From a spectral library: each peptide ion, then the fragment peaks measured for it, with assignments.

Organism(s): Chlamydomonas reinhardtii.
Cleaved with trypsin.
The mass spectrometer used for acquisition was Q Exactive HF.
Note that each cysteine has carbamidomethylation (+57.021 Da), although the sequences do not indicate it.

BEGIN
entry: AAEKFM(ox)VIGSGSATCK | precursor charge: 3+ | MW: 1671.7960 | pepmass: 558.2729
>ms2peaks
759.435 = 100
767.337 = 59 y8+
1113.571 = 45
830.462 = 42
903.450 = 41
731.407 = 36
694.326 = 24 b6+
793.388 = 23 b7+
646.323 = 21
918.462 = 19
946.523 = 17
631.374 = 14
1004.503 = 14
847.425 = 12
696.356 = 12
749.335 = 12 y8-H2O+
713.391 = 11
729.389 = 11
129.102 = 11 y1-H2O+
1019.529 = 10
623.288 = 10 y6+
461.270 = 9
566.263 = 9 y5+
842.466 = 9
816.431 = 9
291.167 = 8
710.316 = 8 y7+
787.416 = 8
702.405 = 8
126.091 = 7
579.251 = 7
688.390 = 7
529.273 = 7 b5-H2O+
465.275 = 7
175.119 = 6
736.393 = 6
629.368 = 6
414.199 = 6
613.281 = 6
408.192 = 6 y3+
542.306 = 6
136.076 = 5
552.312 = 5
602.357 = 5
651.302 = 5
617.317 = 5
590.333 = 5
286.140 = 5
258.144 = 5 int IGS
547.285 = 4 b5+
418.231 = 4
415.737 = 4
147.113 = 4 y1+
479.232 = 4 y4+
384.225 = 3
713.339 = 3
210.218 = 3
360.193 = 3 int M(ox)VI
426.187 = 3
228.135 = 3
299.172 = 3
421.735 = 3
204.134 = 3
297.157 = 3
END
Confidence in the match: 0.99

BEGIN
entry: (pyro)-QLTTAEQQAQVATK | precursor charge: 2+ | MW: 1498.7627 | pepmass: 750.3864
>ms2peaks
1002.517 = 100 y9+
409.207 = 61 b4-H2O+
391.196 = 45
873.476 = 39 y8+
480.244 = 36 b5-H2O+
856.450 = 33 y8-NH3+
617.360 = 32 y6+
727.398 = 31
1073.565 = 28 y10+
745.420 = 25 y7+
686.348 = 25
804.396 = 23
319.197 = 18 y3+
418.263 = 14 y4+
667.516 = 12
311.136 = 11
572.449 = 11
546.318 = 10 y5+
538.264 = 9
365.182 = 9
248.160 = 9 y2+
427.218 = 9 b4+
439.194 = 9
175.120 = 8
382.207 = 8
288.201 = 7
455.971 = 7
334.139 = 6
240.098 = 5
159.089 = 5
185.092 = 4
129.102 = 4 y1-H2O+
326.171 = 4 b3+
283.143 = 4
147.113 = 4 y1+
338.929 = 4
242.148 = 4
308.160 = 4 b3-H2O+
225.124 = 3 b2+
263.102 = 3
136.076 = 3
201.087 = 3 int AE
551.201 = 3
275.136 = 2
240.133 = 2
333.155 = 2
120.081 = 2
197.129 = 2 a2+
110.071 = 2
187.073 = 2
337.188 = 2
259.165 = 2
101.071 = 2 immonium Q
313.187 = 2
178.054 = 1
145.096 = 1
129.066 = 1
END
Confidence in the match: 0.99

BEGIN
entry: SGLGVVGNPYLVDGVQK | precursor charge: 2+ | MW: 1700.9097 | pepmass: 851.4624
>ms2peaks
779.362 = 100
551.256 = 82
1018.550 = 74 y9+
1189.616 = 63 y11+
664.338 = 55
833.405 = 50
1288.683 = 46 y12+
605.303 = 45
902.468 = 30
661.310 = 29
1079.478 = 28
1065.513 = 27
546.287 = 26 y5+
758.438 = 21 y7+
636.348 = 19
534.230 = 19
645.349 = 18 y6+
437.212 = 15
491.262 = 15
431.262 = 14 y4+
627.322 = 13
386.242 = 11
620.340 = 11
480.223 = 10
315.165 = 10 b4+
819.405 = 9
587.296 = 9
311.134 = 8
409.216 = 8
517.903 = 8
365.192 = 7
369.213 = 6
406.192 = 6
375.214 = 5
252.110 = 5
219.136 = 4
210.268 = 4
275.173 = 4 y2+
175.119 = 3
240.098 = 3
129.102 = 3 y1-H2O+
147.113 = 2 y1+
171.112 = 2
120.081 = 1
271.146 = 1
129.845 = 1
END
Confidence in the match: 0.99

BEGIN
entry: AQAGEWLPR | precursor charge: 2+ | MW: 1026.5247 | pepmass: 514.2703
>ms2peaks
828.433 = 100 y7+
752.356 = 41
757.397 = 26 y6+
571.340 = 15 y4+
915.419 = 13
1310.755 = 11
799.405 = 10
430.229 = 9
939.461 = 9 y8-NH3+
550.295 = 7
175.119 = 7 y1+
136.076 = 6
272.172 = 6 y2+
200.103 = 5 b2+
929.442 = 5
854.461 = 4
638.297 = 4
665.325 = 3
249.158 = 3
183.076 = 3 b2-NH3+
257.198 = 3
588.347 = 3
157.133 = 3
705.292 = 3
641.330 = 3
470.249 = 3
223.108 = 2
314.171 = 2
201.123 = 2
503.234 = 2
239.154 = 2
255.146 = 2 y2-NH3+
147.113 = 2
369.681 = 2
229.119 = 2
421.253 = 2
499.269 = 2
385.260 = 2 y3+
426.222 = 1
284.125 = 1
218.151 = 1
215.139 = 1
197.128 = 1
143.118 = 1
379.204 = 1 y6++
288.203 = 1
219.136 = 1
258.147 = 1
305.160 = 1
259.166 = 1
300.162 = 1
360.672 = 1
290.128 = 1
405.235 = 1
END
Confidence in the match: 0.99

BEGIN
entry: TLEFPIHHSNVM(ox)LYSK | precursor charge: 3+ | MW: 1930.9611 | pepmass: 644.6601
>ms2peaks
815.401 = 100
1290.650 = 94
1538.796 = 85
1377.728 = 52 y12-CH4SO+
187.144 = 51 a2+
1094.530 = 48 y9+
957.486 = 48 y8+
1030.531 = 44 y9-CH4SO+
1226.639 = 38
860.432 = 32
893.464 = 31
697.359 = 30
851.414 = 28
827.427 = 22
215.139 = 21 b2+
844.451 = 20
721.362 = 20 y12++
636.335 = 19
616.291 = 17 y10++
703.371 = 16
785.388 = 16
771.050 = 15
667.304 = 15
547.771 = 14 y9++
640.335 = 14
623.825 = 14
628.332 = 13
584.299 = 12 y10-CH4SO++
397.207 = 11 y3+
349.231 = 11
129.102 = 11 y1-H2O+
136.076 = 10 immonium Y
469.288 = 10
466.726 = 10
376.185 = 10
234.144 = 9 y2+
344.185 = 9 b3+
249.124 = 8
243.134 = 7
147.113 = 6 y1+
110.071 = 6 immonium H
244.131 = 5
272.165 = 5
341.183 = 5
207.113 = 5
210.026 = 5
159.092 = 4
197.127 = 4 b2-H2O+
120.081 = 4 immonium F
676.343 = 4
275.126 = 4
228.134 = 3
463.231 = 3
210.716 = 3
173.092 = 3
261.159 = 3
211.143 = 3
244.164 = 3
143.118 = 3
259.165 = 3
171.112 = 3
157.097 = 3
213.086 = 2
101.072 = 2
END
Confidence in the match: 0.99